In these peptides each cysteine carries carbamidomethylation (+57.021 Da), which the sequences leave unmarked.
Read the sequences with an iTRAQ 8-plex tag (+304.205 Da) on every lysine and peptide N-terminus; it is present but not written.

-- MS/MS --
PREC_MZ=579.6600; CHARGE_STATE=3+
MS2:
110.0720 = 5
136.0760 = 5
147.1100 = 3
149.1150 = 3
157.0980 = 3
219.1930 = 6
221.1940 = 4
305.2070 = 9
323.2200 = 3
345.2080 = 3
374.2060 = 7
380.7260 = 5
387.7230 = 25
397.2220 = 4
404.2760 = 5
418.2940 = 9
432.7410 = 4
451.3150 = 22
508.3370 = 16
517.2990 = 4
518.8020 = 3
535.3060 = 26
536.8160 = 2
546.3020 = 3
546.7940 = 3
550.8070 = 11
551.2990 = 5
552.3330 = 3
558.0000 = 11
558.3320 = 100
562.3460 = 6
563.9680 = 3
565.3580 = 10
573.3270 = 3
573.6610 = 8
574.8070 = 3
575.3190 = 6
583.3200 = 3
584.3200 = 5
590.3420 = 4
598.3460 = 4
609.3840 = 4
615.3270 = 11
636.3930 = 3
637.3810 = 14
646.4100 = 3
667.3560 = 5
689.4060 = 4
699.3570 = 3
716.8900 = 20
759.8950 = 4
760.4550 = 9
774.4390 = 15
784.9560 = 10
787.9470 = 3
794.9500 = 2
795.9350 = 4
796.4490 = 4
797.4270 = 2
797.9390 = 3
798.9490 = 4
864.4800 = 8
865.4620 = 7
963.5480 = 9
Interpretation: VLEM[Oxidation]AVHEGK
How sure: 0.90
Precursor error: -9.8 ppm; Share of listed intensity explained: 50%; Backbone bonds with an ion: 7 of 9; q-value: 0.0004; Species: Phaeodactylum tricornutum
What each peak is: 558.3320: precursor-CH4SO^3, 387.7230: y4^2, 451.3150: y1, 508.3370: y2, 774.4390: y4, 637.3810: y3, 615.3270: b8^2, 550.8070: b7^2, 963.5480: b6, 573.6610: precursor-H2O^3, 864.4800: b5, 667.3560: y9^2, 110.0720: imm(H), 404.2760: b1, 646.4100: b3

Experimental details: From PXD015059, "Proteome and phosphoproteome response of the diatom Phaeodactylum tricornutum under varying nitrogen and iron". Species sampled: Phaeodactylum tricornutum. Recorded for this sample: material: cells. Enzyme used for proteolysis: trypsin. The instrument used was LTQ Orbitrap Velos.